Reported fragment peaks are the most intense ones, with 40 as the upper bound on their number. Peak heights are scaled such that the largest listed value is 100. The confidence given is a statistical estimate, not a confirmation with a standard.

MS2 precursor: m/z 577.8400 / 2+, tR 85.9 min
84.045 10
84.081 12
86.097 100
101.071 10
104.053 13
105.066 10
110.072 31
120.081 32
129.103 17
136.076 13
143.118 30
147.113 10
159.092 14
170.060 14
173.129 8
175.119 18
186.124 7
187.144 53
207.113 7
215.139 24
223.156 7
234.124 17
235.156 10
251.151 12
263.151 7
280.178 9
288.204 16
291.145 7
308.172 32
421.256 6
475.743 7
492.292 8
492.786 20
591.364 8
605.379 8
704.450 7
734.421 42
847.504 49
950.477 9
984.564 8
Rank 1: (+57.02)-LHLGFIEIR, high
Error: +4.0 ppm
Bonds covered: 5 of 8
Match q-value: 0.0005
What each peak is:
Imm-E-H2O: 84.045
Imm-L/I: 86.097
Imm-H: 110.072
Imm-F: 120.081
a1: 143.118
y1: 175.119
internal HL-CO: 223.156
internal HL: 251.151
a2: 280.178
y2: 288.204
b2: 308.172
b3: 421.256
y8++: 492.786
y6: 734.421
y7: 847.504
y8: 984.564

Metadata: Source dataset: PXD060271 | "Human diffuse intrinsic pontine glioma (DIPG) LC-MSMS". The analysed material came from Homo sapiens. Digest: trypsin. Acquired on Q Exactive HF with HCD.